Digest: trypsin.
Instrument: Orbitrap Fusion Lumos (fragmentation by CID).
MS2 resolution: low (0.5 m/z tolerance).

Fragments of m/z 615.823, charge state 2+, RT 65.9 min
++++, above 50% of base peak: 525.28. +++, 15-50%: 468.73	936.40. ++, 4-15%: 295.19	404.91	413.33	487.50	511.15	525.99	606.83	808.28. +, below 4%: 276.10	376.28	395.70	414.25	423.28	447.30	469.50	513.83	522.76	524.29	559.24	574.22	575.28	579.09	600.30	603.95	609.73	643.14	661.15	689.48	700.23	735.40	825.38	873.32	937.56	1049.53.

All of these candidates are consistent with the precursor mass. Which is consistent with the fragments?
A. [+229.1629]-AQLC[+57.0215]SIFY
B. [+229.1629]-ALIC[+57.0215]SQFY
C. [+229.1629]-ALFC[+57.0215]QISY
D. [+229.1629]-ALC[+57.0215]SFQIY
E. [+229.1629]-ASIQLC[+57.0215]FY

Best fit: D

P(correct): 0.99
Annotated peaks: 936.40 -> b6 | 468.73 -> b6++ | 295.19 -> y2 | 606.83 -> prec-H2O++ | 808.28 -> b5 | 1049.53 -> b7 | 661.15 -> b4 | 643.14 -> b4-H2O | 423.28 -> y3 | 937.56 -> b6 iso1